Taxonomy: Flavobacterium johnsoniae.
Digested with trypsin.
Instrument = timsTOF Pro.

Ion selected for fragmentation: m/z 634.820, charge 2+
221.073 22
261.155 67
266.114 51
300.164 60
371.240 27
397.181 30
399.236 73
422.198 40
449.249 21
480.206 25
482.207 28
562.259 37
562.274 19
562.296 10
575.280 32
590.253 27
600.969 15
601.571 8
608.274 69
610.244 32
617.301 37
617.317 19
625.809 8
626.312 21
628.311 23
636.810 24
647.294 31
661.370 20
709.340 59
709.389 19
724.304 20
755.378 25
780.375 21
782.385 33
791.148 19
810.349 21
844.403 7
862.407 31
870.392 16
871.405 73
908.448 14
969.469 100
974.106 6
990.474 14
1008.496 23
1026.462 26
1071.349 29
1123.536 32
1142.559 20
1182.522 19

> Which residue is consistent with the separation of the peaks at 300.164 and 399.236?
Spacing 99.072 -> valine (V), residue mass 99.068.

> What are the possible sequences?
NGKVYVSMENK 99%

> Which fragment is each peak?
969.47 is y8+, 399.24 is b4+, 608.27 is y5+, 261.16 is y2+, 300.16 is b3+, 862.41 is b8-NH3+, 371.24 is a4+, 590.25 is y5-H2O+, 1008.50 is b9+, 626.31 is precursor-NH3++, 661.37 is b6+, 870.39 is y7+, 990.47 is b9-H2O+, 562.30 is b5+, 625.81 is precursor-H2O++

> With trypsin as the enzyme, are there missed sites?
The enzyme failed to cut after K3, giving a count of 1.

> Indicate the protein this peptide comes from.
Chemotaxis protein MotB (SAMN05444388_10823, A0A1M6PAU9), residues 180 to 190; it is shared, with other genes numbering 1.

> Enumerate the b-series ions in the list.
b3, b4, b5, b6 and b9.